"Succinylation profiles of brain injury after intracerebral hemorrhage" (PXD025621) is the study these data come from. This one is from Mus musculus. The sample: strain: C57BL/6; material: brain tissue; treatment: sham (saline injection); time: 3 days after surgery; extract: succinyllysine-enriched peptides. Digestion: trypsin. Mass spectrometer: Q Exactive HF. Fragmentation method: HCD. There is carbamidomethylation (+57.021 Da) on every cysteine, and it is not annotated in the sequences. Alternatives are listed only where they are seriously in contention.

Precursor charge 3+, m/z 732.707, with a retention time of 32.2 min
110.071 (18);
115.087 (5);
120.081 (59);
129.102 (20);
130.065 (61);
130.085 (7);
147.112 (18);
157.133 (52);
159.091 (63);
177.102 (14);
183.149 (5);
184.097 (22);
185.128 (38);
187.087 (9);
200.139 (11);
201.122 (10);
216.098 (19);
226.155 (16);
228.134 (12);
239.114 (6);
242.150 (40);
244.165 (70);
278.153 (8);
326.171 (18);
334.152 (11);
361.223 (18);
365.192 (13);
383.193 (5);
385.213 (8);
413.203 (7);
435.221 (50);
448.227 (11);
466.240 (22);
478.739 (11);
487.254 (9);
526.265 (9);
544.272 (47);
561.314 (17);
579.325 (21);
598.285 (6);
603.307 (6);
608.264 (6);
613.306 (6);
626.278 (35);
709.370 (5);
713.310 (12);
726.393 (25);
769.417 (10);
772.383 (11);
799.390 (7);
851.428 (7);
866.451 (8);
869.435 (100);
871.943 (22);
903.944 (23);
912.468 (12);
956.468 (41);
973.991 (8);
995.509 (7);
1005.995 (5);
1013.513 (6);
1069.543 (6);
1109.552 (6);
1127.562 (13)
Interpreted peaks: 869.435 (y8), 244.165 (y2), 159.091 (immonium W), 120.081 (immonium F), 435.221 (y8++), 544.272 (y6), 956.468 (y9), 626.278 (int(PK[+100.0160]GGGE)), 726.393 (b6), 903.944 (b16-NH3++), 466.240 (b4), 579.325 (b5), 129.102 (y1-H2O), 216.098 (int(TN)), 110.071 (immonium H), 326.171 (int(PK[+100.0160])), 147.112 (y1), 561.314 (b5-H2O), 226.155 (y2-H2O), 365.192 (b3), 1127.562 (b9), 228.134 (b2), 912.468 (b7), 200.139 (a2), 478.739 (y9++), 772.383 (y7), 448.227 (b4-H2O), 334.152 (int(FW)), 201.122 (int(LS)), 526.265 (y6-H2O), 487.254 (y5), 995.509 (b8-H2O), 851.428 (y8-H2O), 130.085 (y1-NH3), 413.203 (y4-NH3), 239.114 (int(HT)), 1013.513 (b8), 1069.543 (y10), 1109.552 (b9-H2O), 709.370 (b6-NH3), 383.193 (int(PK[+100.0160]G))
Top hit: INHTIFWTNLSPK[+100.0160]GGGEPK
Estimated probability: 90%
Next best: none
Modifications: succinylation on K13; Chemical formula: C100H150N26O30; Calculated mass: 2195.1011 Da; Share of listed intensity explained: 70%; Bonds covered: 15 of 18; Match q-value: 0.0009; Organism: Mus musculus